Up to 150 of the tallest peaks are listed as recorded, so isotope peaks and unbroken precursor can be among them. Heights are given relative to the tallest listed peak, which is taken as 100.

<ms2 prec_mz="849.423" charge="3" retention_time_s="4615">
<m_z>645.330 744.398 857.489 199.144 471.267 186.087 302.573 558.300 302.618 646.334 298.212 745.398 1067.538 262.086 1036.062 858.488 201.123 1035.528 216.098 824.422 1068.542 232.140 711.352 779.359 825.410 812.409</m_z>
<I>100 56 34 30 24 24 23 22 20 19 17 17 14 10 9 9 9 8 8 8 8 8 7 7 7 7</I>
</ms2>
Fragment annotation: 232.14 = y2 +GR, 471.27 = y5 +PAA, 558.30 = y6 +S, 645.33 = y7 +S, 744.40 = y8 +V, 857.49 = y9 +L, 186.09 = b2 +GQ, 824.42 = b9-H2O, 825.41 = b9-NH3, 216.10 = internal NT, 262.09 = internal NM(ox), 646.33 = y7 M+1, 745.40 = y8 M+1, 858.49 = y9 M+1
Leading candidate: GQLGASNTITQDLENM(ox)LVSSPAAGR
Assignment confidence: high, 90%
Lower-ranked matches: nothing close
Chemical formula: C104H176N32O40S
Share of listed intensity explained: 69%
Cleavages seen: 7 of 24
Protein match: Nephrocystin 3-like N-terminal domain-containing protein (ASPBRDRAFT_162737, A0A1L9U5M6)
Stretches of unproven order: G1-Q2, L3-M16, P21-A23, G24-R25

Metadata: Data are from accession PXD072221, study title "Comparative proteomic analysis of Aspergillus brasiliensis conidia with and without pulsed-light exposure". The sample material stems from Aspergillus brasiliensis CBS 101740. Recorded for this sample: strain: CBS 101740; material: conidia; treatment: untreated control; dose: 0 J/cm2. Digestion protease: trypsin. MS/MS acquired on Q Exactive HF.